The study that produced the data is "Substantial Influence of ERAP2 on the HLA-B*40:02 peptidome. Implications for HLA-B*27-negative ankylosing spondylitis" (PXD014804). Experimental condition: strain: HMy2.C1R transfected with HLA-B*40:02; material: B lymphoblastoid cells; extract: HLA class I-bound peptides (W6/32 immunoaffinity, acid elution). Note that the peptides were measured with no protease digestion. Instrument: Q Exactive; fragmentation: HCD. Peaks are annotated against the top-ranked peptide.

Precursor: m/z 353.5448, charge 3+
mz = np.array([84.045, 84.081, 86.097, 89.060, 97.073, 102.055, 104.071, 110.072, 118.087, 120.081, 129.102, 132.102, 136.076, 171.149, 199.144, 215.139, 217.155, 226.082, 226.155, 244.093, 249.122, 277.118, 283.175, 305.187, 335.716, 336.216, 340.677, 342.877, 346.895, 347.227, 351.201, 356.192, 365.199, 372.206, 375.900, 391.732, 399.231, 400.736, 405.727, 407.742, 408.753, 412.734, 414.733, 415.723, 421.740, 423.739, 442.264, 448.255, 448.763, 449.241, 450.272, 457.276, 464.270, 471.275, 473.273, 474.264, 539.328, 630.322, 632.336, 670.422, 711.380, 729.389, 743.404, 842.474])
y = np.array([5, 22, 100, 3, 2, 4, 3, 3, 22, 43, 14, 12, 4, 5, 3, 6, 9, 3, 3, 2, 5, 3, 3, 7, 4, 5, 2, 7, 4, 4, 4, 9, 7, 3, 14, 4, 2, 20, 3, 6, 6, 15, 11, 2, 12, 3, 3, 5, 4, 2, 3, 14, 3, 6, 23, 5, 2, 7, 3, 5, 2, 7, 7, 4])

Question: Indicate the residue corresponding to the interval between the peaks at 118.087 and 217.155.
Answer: Spacing 99.068 -> valine (V), residue mass 99.068.

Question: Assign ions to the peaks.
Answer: 118.087 [y1+] | 217.155 [y2+] | 408.753 [y7++] | 473.273 [y8++] | 399.231 [b3+] | 743.404 [b6+] | 372.206 [b6++] | 842.474 [b7+] | 421.740 [b7++] | 471.275 [b8++] | 199.144 [y2-H2O+] | 464.270 [y8-H2O++] | 412.734 [b7-H2O++] | 215.139 [a2+] | 84.045 [imm. E-H2O] | 84.081 [imm. K-NH3] | 86.097 [imm. L/I] | 102.055 [imm. E]

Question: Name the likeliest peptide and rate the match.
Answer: LERESKVVV
Estimated probability: 99%

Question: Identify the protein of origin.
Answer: Sorting nexin-3 (SNX3, O60493), residues 81 to 89.

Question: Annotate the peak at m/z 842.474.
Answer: You are looking at b7+ at m/z 842.474, which corresponds to the first 7 residues (LERESKV), charge 1+.